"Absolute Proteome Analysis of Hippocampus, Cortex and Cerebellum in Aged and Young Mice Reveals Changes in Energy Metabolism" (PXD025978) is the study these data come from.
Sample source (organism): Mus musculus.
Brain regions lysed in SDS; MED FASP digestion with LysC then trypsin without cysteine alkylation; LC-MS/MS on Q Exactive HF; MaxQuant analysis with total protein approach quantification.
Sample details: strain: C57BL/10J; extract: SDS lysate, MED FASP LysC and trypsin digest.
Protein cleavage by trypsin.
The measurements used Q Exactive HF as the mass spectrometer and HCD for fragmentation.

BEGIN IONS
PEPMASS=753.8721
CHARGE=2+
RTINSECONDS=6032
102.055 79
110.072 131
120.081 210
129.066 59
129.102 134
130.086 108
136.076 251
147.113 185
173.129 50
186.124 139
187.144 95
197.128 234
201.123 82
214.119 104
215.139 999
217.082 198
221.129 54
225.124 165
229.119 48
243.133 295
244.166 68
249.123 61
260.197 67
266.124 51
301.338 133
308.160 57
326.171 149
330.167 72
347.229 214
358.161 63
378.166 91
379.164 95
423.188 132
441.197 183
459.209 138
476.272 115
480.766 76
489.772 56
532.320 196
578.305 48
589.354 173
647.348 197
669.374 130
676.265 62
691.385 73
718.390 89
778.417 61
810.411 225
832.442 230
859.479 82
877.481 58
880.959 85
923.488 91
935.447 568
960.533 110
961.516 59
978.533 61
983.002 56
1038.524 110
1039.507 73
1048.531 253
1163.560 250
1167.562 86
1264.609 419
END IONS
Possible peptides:
1) EITDLCNELESLK [99%]
Molecular formula: C63H107N15O25S | Monoisotopic mass: 1505.7283 Da | Precursor error: +0.9 ppm | Cleavages seen: 11 of 12 | Order not fixed by the main ion series: E1-I2
Peak labels: {"a1": 102.055, "y1-H2O": 129.102, "y1-NH3": 130.086, "y1": 147.113, "int(SL-CO)": 173.129, "int(SL)": 201.123, "a2": 215.139, "int(TD)": 217.082, "b2-H2O": 225.124, "int(DL)": 229.119, "b2": 243.133, "y2": 260.197, "b3-H2O": 326.171, "int(ITD)": 330.167, "y3": 347.229, "b4-H2O": 441.197, "b4": 459.209, "y4": 476.272, "y5": 589.354, "y6": 718.390, "y7": 832.442, "y8": 935.447, "y9": 1048.531, "y10": 1163.560, "y11": 1264.609}